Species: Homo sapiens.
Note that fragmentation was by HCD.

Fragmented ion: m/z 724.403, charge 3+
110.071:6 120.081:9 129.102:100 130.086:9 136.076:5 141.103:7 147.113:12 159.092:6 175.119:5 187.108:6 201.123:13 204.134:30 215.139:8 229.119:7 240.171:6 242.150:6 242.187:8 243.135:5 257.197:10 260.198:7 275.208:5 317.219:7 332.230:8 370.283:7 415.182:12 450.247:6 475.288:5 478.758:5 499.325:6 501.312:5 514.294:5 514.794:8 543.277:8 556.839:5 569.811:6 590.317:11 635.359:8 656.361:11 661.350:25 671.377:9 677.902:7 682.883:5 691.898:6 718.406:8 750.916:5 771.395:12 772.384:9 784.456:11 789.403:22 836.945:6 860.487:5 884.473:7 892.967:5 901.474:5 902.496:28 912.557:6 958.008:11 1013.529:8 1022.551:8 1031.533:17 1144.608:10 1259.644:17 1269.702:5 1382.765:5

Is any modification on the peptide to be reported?
No reportable modification.

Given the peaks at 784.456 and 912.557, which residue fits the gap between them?
A gap of 128.101 fits lysine (K), residue mass 128.095.

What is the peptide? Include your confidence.
KKLEGDLKDLELQADSAIKG
Reliability: very strong

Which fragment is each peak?
129.102 is b2++, 187.108 is y2-NH3, 201.123 is int. DL-CO, 204.134 is y2, 215.139 is int. LE-CO, 229.119 is int. DL, 240.171 is b2-NH3, 242.150 is int. LQ, 242.187 is int. KL, 243.135 is int. LE, 257.197 is b2, 317.219 is y3, 370.283 is b3, 415.182 is int. LEGD, 475.288 is y5, 499.325 is b4, 514.294 is b9++, 590.317 is y6, 635.359 is b11++, 661.350 is y7, 671.377 is b6, 682.883 is b12-H2O++, 691.898 is b12++, 718.406 is p-H2O+++, 750.916 is y14++, 771.395 is y8-H2O, 772.384 is y8-NH3, 784.456 is b7, 789.403 is y8, 836.945 is y16++, 884.473 is y9-H2O, 892.967 is y17-NH3++, 901.474 is y17++, 902.496 is y9, 912.557 is b8, 958.008 is y18++, 1013.529 is y10-H2O, 1031.533 is y10, 1144.608 is y11, 1259.644 is y12, 1269.702 is b11

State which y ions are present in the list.
y2, y3, y5, y6, y7, y8, y9, y10, y11, y12, y14, y16, y17 and y18.

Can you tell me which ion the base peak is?
Peak at m/z 129.102, assigned b2++: the first 2 residues (KK), charge 2+.